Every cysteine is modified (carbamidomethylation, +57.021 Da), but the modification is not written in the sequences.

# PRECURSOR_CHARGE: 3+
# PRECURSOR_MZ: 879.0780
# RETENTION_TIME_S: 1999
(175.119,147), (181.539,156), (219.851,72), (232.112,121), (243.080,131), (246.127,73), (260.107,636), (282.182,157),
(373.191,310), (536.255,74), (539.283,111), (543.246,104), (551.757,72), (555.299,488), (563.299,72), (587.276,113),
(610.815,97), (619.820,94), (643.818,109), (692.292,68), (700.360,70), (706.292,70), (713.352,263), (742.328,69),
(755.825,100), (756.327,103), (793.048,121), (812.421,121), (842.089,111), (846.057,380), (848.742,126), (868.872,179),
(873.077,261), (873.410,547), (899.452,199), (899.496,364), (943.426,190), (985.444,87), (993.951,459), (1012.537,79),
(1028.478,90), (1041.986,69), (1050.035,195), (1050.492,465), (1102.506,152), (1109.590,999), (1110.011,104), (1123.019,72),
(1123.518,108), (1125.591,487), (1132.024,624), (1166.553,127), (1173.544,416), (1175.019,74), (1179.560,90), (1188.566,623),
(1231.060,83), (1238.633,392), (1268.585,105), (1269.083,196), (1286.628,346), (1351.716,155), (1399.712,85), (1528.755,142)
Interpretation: none found

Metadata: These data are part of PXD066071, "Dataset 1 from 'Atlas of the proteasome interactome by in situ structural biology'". Derived from Homo sapiens. Sample conditions: treatment: in situ SDA crosslinking with UV; fraction: SEC fraction 5. The proteins had been digested by trypsin. Instrument of acquisition: Orbitrap Eclipse.